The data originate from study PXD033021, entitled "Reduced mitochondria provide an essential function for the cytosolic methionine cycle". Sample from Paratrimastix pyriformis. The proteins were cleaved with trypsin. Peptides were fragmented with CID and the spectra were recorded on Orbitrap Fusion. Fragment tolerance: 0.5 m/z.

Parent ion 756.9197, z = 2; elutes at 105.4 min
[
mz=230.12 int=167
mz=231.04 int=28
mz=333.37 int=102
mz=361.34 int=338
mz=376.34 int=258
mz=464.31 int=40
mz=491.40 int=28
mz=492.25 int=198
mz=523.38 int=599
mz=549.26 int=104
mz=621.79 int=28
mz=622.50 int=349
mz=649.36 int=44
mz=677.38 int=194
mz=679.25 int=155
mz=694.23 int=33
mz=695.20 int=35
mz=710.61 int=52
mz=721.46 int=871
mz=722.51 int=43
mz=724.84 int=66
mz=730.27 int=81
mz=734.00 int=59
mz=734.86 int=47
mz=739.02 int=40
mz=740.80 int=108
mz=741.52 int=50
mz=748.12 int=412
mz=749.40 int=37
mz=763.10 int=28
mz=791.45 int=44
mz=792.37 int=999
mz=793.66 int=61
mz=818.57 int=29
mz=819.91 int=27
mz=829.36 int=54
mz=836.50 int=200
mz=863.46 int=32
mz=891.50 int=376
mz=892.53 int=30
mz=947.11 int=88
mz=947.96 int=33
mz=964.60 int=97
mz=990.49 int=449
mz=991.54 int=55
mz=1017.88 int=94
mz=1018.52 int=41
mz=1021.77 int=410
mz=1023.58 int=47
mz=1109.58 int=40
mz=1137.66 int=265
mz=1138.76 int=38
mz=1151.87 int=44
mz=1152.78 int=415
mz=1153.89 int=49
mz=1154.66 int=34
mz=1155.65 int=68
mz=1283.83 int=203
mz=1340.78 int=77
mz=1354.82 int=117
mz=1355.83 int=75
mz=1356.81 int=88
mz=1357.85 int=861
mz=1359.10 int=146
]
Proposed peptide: [TMT6plex]-MMGQDVVFK[TMT6plex], 0.99
Modifications: a TMT 6/10/11-plex tag on the N-terminus and a TMT 6/10/11-plex tag on K9
Chemical formula: C62[13C]8H115N13[15N]2O17S2
Precursor mass error: +0.2 ppm
Bonds covered: 8 of 8
From protein: CCT-theta (PAPYR_2880, A0ABQ8UNA1)
Location: 11-19
Taxon: Paratrimastix pyriformis
Observed mass: 1511.825 Da
Order not shown by the fragments: none
Ions assigned:
333.37	a1
361.34	b1 or y4++
376.34	y1
464.31	a2
492.25	b2
523.38	y2
549.26	b3
622.50	y3
649.36	a4
677.38	b4
721.46	y4
722.51	y4 iso1
748.12	parent-H2O++
792.37	b5
818.57	y5-H2O
836.50	y5
863.46	a6
891.50	b6
892.53	b6 iso1
964.60	y6
990.49	b7
991.54	b7 iso1
1021.77	y7
1109.58	a8
1137.66	b8
1138.76	b8 iso1
1152.78	y8
1153.89	y8 iso1